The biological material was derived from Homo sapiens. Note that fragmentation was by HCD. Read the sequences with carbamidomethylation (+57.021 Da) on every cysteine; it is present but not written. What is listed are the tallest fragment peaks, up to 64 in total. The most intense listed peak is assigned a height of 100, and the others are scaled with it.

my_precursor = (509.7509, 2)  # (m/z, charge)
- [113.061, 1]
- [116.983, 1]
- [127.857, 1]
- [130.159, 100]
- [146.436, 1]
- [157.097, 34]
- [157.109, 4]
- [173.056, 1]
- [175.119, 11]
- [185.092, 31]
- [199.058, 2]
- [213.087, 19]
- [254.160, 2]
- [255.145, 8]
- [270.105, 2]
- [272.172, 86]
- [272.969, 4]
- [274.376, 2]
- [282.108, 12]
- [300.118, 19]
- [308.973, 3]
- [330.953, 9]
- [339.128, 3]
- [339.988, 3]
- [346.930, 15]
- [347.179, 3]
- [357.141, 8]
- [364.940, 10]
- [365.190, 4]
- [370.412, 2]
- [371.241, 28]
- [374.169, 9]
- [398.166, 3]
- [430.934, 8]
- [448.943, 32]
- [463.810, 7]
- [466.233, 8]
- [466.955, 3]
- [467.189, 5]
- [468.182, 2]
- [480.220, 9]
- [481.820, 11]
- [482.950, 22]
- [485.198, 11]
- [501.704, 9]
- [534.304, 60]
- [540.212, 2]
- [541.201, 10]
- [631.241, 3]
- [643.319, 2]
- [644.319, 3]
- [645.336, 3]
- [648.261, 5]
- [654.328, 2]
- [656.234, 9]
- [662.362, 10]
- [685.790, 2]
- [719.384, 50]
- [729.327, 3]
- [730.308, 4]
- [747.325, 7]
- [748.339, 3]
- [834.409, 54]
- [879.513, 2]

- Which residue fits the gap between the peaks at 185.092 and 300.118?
  Subtraction gives 115.026, which matches the residue mass of aspartate (D) (115.027).

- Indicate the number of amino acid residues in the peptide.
  9 amino acid residues.

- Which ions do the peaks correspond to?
  - y1+ +R, 175.12
- y2+ +P, 272.17
- y3+ +V, 371.24
- y4+ +Y, 534.30
- y5+ +Q, 662.36
- y6+ +G, 719.38
- y7+ +D, 834.41
- y8++ +P, 466.23
- b2+ +SP, 185.09
- b3+ +D, 300.12
- b4+ +G, 357.14
- b5+ +Q, 485.20
- b6+ +Y, 648.26
- b7+ +V, 747.33
- y1-H2O+, 157.11
- y2-H2O+, 254.16
- y2-NH3+, 255.15
- y5-NH3+, 645.34
- b3-H2O+, 282.11
- b4-H2O+, 339.13
- b5-H2O+, 467.19
- b6-NH3+, 631.24
- b7-H2O+, 729.33
- b7-NH3+, 730.31
- a2+, 157.10
- DG internal, 173.06
- PD internal, 213.09
- PDGQ internal, 398.17

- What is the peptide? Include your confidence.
  SPDGQYVPR (confidence 99%)

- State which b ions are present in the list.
  b2, b3, b4, b5, b6 and b7.